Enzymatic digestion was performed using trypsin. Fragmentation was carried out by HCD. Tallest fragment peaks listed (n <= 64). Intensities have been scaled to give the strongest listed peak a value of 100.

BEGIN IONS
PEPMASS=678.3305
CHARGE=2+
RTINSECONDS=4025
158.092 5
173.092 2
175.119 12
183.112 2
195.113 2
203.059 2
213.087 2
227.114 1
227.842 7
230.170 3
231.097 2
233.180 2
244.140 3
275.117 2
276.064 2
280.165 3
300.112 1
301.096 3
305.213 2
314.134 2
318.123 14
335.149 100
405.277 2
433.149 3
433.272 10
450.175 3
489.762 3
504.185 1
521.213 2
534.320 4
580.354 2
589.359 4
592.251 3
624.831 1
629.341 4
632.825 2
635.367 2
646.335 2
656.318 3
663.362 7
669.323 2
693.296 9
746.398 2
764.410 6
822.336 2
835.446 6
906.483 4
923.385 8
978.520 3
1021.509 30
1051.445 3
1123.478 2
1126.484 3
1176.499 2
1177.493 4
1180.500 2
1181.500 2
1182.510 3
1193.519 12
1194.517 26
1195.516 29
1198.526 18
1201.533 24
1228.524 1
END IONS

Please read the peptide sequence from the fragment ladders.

The precursor at m/z 678.3305 with charge 2+ has a neutral mass of 1354.646 Da.

y series, C-terminal end first, starting from the mass of water plus a proton (19.018):
y1 175.119: +156.101 = R
y2 335.149: +160.030 = C(+57.02)
y3 450.175: +115.026 = D
y4 521.213: +71.038 = A
y5 592.251: +71.038 = A
y6 693.296: +101.045 = T
y7 822.336: +129.040 = E
y8 923.385: +101.049 = T
Gap from the last y ion to MH+: 432.27 = Q with the terminal +304.21

b-ion series, N-terminus onward, starting at 1.007 (a proton):
b1 433.272: +432.265 = Q with the terminal +304.21
b2 534.320: +101.048 = T
b3 663.362: +129.042 = E
b4 764.410: +101.048 = T
b5 835.446: +71.036 = A
b6 906.483: +71.037 = A
b7 1021.509: +115.026 = D
MH+ less water exceeds the last b ion by 316.13, corresponding to perhaps C(+57.02) + R (order unknown)

Calculated mass 1354.647 Da; matched peptide (+304.21)-QTETAADC(+57.02)R.

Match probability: 0.99
Peaks accounted for:
  335.149 y2
  1021.509 b7
  318.123 y2-17
  175.119 y1
  433.272 b1
  693.296 y6
  923.385 y8
  663.362 b3
  835.446 b5
  764.410 b4
  158.092 y1-17
  906.483 b6
  534.320 b2
  433.149 y3-17
  450.175 y3
  592.251 y5
  305.213 cleaved tag
  669.323 precursor-18^2
  405.277 a1
  231.097 int TE
  521.213 y4
  822.336 y7
  635.367 a3
  173.092 int TA
  213.087 int TE-18
  746.398 b4-18
  276.064 int DC(+57.02)
  646.335 b3-17
  504.185 y4-17